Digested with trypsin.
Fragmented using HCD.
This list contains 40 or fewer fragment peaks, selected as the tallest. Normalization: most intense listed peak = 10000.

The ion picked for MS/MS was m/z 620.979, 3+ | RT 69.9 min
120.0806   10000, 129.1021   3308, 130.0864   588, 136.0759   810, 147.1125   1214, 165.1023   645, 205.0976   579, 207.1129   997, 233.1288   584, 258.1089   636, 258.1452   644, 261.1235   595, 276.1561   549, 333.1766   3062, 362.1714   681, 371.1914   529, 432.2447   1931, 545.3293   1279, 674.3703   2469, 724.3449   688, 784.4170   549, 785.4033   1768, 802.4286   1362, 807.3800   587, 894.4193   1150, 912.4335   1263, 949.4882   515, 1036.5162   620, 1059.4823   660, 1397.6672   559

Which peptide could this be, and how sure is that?
FGMKPYTSFQELVGEK - almost certain

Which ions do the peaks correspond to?
| m/z | ion |
|---|---|
| 120.08 | imm. F |
| 129.10 | y1-18 |
| 130.09 | y1-17 |
| 136.08 | imm. Y |
| 147.11 | y1 |
| 205.10 | b2 |
| 233.13 | int PY-28 |
| 258.11 | int QE |
| 258.15 | y2-18 |
| 261.12 | int PY |
| 276.16 | y2 |
| 333.18 | y3 |
| 362.17 | int PYT |
| 371.19 | int QEL |
| 432.24 | y4 |
| 545.33 | y5 |
| 674.37 | y6 |
| 724.34 | b6 |
| 784.42 | y7-18 |
| 785.40 | y7-17 |
| 802.43 | y7 |
| 807.38 | b7-18 |
| 894.42 | b8-18 |
| 912.43 | b8 |
| 949.49 | y8 |
| 1036.52 | y9 |
| 1059.48 | b9 |
| 1397.67 | y12 |

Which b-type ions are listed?
b2, b6, b8 and b9.

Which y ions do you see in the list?
y1, y2, y3, y4, y5, y6, y7, y8, y9 and y12.

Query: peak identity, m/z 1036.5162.
m/z 1036.5162 is y9: the last 9 residues (SFQELVGEK), charge 1+.